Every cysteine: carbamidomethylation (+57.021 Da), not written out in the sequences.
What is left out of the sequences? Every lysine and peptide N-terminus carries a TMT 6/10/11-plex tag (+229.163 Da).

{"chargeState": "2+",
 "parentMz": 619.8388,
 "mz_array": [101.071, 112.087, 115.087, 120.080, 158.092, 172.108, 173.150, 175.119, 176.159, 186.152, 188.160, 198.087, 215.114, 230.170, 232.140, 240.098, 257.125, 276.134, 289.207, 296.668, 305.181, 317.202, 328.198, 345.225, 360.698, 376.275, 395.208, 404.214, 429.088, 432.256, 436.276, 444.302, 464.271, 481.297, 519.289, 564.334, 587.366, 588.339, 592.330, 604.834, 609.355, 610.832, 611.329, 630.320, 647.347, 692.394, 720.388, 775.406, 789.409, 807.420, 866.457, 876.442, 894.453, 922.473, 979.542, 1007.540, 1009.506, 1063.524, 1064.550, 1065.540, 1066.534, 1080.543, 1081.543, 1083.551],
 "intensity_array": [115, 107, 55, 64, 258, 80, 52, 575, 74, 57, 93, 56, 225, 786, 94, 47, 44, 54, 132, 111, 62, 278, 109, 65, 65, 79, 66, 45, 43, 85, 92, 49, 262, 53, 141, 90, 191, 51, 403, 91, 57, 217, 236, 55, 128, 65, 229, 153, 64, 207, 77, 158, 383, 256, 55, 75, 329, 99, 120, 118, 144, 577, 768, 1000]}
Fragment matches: 175.119 y1 +R | 232.140 y2 +G | 345.225 y3 +L | 432.256 y4 +S | 519.289 y5 +S | 647.347 y6 +Q | 775.406 y7 +Q | 922.473 y8 +F | 317.202 b1 +S | 464.271 b2 +F | 592.330 b3 +Q | 720.388 b4 +Q | 807.420 b5 +S | 894.453 b6 +S | 1007.540 b7 +L | 1064.550 b8 +G | 158.092 y1-NH3 | 215.114 y2-NH3 | 328.198 y3-NH3 | 630.320 y6-NH3 | 789.409 b5-H2O | 876.442 b6-H2O | 289.207 a1 | 436.276 a2 | 564.334 a3 | 692.394 a4 | 866.457 a6 | 979.542 a7 | 610.832 precursor-H2O 2+ | 611.329 precursor-NH3 2+ | 257.125 int QQ | 276.134 int FQ | 101.071 immonium Q | 112.087 immonium R-NH3 | 120.080 immonium F | 230.170 cleaved tag
Leading candidate: SFQQSSLGR 99%
Molecular formula: C50[13C]4H88N15[15N]O17 | Calculated monoisotopic mass: 1237.6618 Da | Bond coverage: 8 of 8 | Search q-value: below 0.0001 | Stretches of unproven order: none

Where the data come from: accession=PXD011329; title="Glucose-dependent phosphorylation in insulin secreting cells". The origin of the sample is Rattus norvegicus. Experimental condition: strain: INS-1E; material: cell lysate; medium: Krebs-Ringer bicarbonate HEPES buffer; multiplexed conditions: high glucose 16.7 mM and low glucose 2.5 mM at 5, 30 and 60 min. Proteins were digested with trypsin. MS used: LTQ Orbitrap Elite.